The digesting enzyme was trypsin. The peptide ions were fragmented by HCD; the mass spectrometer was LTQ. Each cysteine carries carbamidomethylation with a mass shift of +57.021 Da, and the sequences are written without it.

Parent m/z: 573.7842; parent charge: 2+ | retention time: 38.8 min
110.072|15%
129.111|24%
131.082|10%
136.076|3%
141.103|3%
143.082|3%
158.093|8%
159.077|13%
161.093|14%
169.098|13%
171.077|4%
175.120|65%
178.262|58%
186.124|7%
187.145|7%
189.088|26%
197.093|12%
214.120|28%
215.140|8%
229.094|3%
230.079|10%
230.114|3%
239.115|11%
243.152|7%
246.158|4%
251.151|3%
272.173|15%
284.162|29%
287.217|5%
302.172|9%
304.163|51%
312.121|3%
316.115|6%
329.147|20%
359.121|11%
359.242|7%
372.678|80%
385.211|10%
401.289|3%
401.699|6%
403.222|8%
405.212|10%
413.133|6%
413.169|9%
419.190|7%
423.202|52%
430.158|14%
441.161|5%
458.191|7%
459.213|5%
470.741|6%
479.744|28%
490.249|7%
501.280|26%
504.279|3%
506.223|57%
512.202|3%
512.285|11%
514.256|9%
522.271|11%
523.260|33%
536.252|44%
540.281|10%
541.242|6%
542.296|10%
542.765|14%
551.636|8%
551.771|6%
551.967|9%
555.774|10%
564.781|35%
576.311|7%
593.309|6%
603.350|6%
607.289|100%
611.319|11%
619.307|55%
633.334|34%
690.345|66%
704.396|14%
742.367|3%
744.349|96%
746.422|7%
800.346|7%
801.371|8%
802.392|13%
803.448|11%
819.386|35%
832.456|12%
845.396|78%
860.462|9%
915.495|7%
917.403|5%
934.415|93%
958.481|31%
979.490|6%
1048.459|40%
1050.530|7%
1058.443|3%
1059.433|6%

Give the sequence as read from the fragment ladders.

Since the precursor at m/z 573.7842 has charge 2+, its neutral mass is 1145.554 Da.

We read the y series from the C-terminus, starting from water plus a proton (19.018):
y1 175.120: +156.102 = R
y2 304.163: +129.043 = E
y3 405.212: +101.049 = T
y4 536.252: +131.040 = M
y5 607.289: +71.037 = A
y6 744.349: +137.060 = H
y7 845.396: +101.047 = T
y8 958.481: +113.085 = L/I
From: last y ion; to: whole peptide (MH+); difference: 188.08 = a gap that could be G + M, or S + T

With a proton (1.007) as the starting point, the b ladder from the N-terminus reads:
b2 189.088: +188.081 = a gap that could be G + M, or S + T
b3 302.172: +113.084 = L/I
b4 403.222: +101.050 = T
b5 540.281: +137.059 = H
b6 611.319: +71.038 = A

These steps get as far as {188.081}LTHAMTER, leaving the gaps open. Mass does not tell L from I, so L stands for either.

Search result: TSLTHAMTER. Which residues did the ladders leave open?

- TS: calculated 188.080, observed 188.081
Whole peptide: calculated 1145.550 Da, measured 1145.554.

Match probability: 99%
Ions assigned: 110.072 [imm(H)], 158.093 [y1-NH3], 161.093 [a2], 171.077 [b2-H2O], 175.120 [y1], 187.145 [internal LT-CO], 189.088 [b2], 215.140 [internal LT], 239.115 [internal TH], 284.162 [b3-H2O], 302.172 [b3], 304.163 [y2], 372.678 [y6²⁺], 385.211 [b4-H2O], 403.222 [b4], 405.212 [y3], 423.202 [y7²⁺], 470.741 [y8-H2O²⁺], 479.744 [y8²⁺], 512.285 [a5], 514.256 [y9-H2O²⁺], 522.271 [b5-H2O], 523.260 [y9²⁺], 536.252 [y4], 540.281 [b5], 564.781 [parent-H2O²⁺], 593.309 [b6-H2O], 607.289 [y5], 611.319 [b6], 744.349 [y6], 845.396 [y7], 958.481 [y8]
Apparently also in the isolation window: VNDEAISDER [z=2] - 214.120 [b2], 329.147 [b3], 419.190 [y3], 458.191 [b4], 506.223 [y4], 619.307 [y5], 690.345 [y6], 819.386 [y7], 934.415 [y8], 1048.459 [y9]